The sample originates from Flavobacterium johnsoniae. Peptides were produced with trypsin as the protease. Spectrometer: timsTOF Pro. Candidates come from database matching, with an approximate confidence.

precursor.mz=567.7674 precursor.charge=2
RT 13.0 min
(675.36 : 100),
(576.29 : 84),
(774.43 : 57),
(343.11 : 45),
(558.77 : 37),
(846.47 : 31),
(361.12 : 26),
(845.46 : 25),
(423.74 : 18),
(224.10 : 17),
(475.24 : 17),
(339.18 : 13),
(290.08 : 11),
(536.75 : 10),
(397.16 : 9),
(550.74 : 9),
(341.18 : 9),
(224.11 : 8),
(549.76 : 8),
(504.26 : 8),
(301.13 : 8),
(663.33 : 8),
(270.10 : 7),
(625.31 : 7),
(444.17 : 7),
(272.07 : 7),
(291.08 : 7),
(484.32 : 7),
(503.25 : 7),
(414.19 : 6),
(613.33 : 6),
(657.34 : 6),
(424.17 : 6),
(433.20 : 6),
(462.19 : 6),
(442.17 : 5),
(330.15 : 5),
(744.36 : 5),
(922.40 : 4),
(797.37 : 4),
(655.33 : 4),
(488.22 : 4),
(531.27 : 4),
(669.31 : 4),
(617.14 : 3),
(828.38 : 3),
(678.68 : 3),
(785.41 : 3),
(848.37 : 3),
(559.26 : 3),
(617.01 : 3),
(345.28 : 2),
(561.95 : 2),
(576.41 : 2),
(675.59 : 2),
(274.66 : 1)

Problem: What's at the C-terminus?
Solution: The residue is arginine (R).

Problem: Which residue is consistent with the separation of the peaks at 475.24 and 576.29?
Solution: The match is threonine (T): gap 101.05, residue mass 101.05.

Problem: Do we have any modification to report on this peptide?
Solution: Yes. To be listed: carbamidomethylation on C2.

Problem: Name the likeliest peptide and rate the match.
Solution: EC(+57.02)AVVTHYR
Probability correct: 0.90

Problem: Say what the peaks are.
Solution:
* 272.07 = b2-H2O
* 290.08 = b2
* 301.13 = int(HY)
* 343.11 = b3-H2O
* 361.12 = b3
* 475.24 = y3
* 503.25 = y8^2+
* 558.77 = prec-H2O^2+
* 559.26 = b5
* 576.29 = y4
* 657.34 = y5-H2O
* 675.36 = y5
* 774.43 = y6
* 797.37 = b7
* 845.46 = y7

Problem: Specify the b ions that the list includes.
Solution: b2, b3, b5 and b7.